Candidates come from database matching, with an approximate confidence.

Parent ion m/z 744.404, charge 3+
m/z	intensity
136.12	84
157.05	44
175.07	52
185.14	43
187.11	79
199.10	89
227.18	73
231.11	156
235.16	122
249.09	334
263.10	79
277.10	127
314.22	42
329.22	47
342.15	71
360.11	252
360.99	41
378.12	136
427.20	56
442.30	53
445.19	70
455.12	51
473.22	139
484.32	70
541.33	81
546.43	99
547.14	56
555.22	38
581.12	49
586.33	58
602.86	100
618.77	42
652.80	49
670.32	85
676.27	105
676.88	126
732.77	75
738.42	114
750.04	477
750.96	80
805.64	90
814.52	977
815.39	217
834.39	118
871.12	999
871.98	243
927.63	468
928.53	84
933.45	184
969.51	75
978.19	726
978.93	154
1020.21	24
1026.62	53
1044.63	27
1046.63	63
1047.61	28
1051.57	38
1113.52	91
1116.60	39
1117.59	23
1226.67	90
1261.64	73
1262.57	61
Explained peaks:
157.05 y1-H2O
175.07 y1
249.09 a2
277.10 b2
360.11 b3-H2O
360.99 b3-H2O M+1
378.12 b3
473.22 b4-H2O
484.32 y4
546.43 y9(2+)
581.12 y14(3+)
586.33 b5-H2O
602.86 y10(2+)
670.32 y6
676.88 y11(2+)
738.42 p-H2O(3+)
750.04 y12(2+)
805.64 y13-H2O(2+)
814.52 y13(2+)
871.12 y14(2+)
927.63 y15(2+)
978.19 y16(2+)
1020.21 b17-H2O(2+)
1051.57 y17(2+)
ID: EFTLLEFFLRHQGEVLPR - very high, 99%
Modified residues: none
Molecular formula: C105H159N27O27
Theoretical neutral mass: 2230.1899 Da
Neutral mass: 2230.190 Da

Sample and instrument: Cleaved with trypsin. Acquired on Orbitrap Fusion with HCD. Fragments were measured at unit resolution, so match them within 0.5 m/z.